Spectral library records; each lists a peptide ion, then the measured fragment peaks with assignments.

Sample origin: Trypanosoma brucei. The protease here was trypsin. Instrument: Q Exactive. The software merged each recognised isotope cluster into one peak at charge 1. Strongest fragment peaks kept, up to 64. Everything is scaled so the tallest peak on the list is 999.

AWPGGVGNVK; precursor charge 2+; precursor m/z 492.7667
727.41=999 y8+
630.36=264 y7+
187.09=226
136.08=179
230.13=144 a2+
129.10=139 y1-H2O+
724.36=131
258.12=130 b2+
235.14=120
175.07=105
573.34=93 y6+
102.06=91
147.11=90 y1+
132.08=80
859.53=78
482.24=74 internal PGGVGN
618.38=70
746.44=67
581.31=62
417.25=60 y4+
130.05=59
217.08=57
120.08=56
155.08=49 internal PG
159.09=49 Imm-W
130.09=49 y1-NH3+
465.21=47
110.07=46
611.28=45
1075.60=40
189.09=38
199.07=36
270.11=36
203.07=35
314.10=34
710.40=34
263.14=33
553.31=30
288.12=29
185.06=28
275.21=28
130.07=28
175.12=27
283.18=26
1252.65=25
101.07=24
197.13=23
212.10=22 internal PGG
388.29=21
573.82=20
157.06=20
311.17=19 internal PGGV
169.13=18
517.33=18
159.08=17
215.14=17
129.07=16
1448.76=16
213.10=16
873.48=16
602.36=16
127.09=16 internal PG-CO
242.19=16
173.09=15
P(correct): 99%

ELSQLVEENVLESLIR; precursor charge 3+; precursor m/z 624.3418
730.45=999 y6+
617.36=629 y5+
120.08=363
488.32=357 y4+
175.12=350 y1+
136.08=273
212.16=258
751.39=168
215.14=161 a2+
102.06=150 a1+
185.17=140 internal LV-CO
466.24=139
129.10=135
159.09=135
440.22=134 b4-H2O+
324.19=120
216.10=119 internal SQ
201.12=118 internal LS
565.31=115
243.13=102 b2+
173.13=99 internal LS-CO
829.51=93 y7+
553.30=92 b5-H2O+
394.27=83
271.18=76 y2-NH3+
241.08=75
197.13=71
852.43=63
288.20=62 y2+
891.40=61
723.38=58
736.35=58
133.09=53
571.30=50 b5+
130.09=48
393.27=46
187.11=45
312.16=45 b3-H2O+
213.16=44 internal LV
329.18=44 internal LSQ
101.07=43 Imm-Q
396.15=43
373.14=43 internal EEN
229.12=40 internal VE
147.11=39
652.37=36 b6-H2O+
820.37=36
789.43=34
159.08=32
517.28=31
143.12=30
283.14=30
943.55=29 y8+
295.10=29
924.46=29
331.12=28
680.35=27
199.18=26
130.07=25
428.26=25
225.12=25 b2-H2O+
159.11=24
141.07=24
117.76=22
P(correct): 99%